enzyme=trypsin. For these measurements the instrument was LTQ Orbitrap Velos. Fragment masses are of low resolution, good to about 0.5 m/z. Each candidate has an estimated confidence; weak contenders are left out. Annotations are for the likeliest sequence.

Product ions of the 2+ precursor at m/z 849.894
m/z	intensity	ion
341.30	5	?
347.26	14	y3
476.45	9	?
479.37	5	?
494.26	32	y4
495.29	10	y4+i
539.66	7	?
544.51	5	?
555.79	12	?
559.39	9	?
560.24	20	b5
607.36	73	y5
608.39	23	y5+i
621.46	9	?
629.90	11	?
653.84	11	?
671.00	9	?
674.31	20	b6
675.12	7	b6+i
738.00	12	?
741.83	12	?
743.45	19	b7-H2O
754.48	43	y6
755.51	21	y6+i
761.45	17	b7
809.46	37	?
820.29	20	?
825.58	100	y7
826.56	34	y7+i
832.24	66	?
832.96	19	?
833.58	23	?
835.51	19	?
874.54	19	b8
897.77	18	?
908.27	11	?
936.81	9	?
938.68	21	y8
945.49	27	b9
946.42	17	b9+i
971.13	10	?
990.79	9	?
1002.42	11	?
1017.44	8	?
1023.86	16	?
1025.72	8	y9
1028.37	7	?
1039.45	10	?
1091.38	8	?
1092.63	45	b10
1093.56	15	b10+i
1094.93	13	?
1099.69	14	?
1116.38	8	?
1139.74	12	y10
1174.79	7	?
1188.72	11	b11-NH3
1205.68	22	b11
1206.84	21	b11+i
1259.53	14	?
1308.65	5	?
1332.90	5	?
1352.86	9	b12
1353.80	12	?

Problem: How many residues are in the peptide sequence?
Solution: 15 residues.

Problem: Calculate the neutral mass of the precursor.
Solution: The expression (m/z − 1.00728) × 2 evaluates to 1697.773 Da.

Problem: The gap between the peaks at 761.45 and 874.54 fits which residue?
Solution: Observed 113.09, residue mass 113.08, matched to leucine or isoleucine (L/I).

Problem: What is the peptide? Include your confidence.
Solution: [-17.0265]-QSVDM[+15.9949]NSIAFLFDGR [very high]

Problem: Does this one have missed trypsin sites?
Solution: Zero.

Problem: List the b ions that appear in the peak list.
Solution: b5, b6, b7, b8, b9, b10, b11 and b12.

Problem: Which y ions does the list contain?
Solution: y3, y4, y5, y6, y7, y8, y9 and y10.

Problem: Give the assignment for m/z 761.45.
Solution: At m/z 761.45: b7, corresponding to the first 7 residues (QSVDMNS), charge 1+.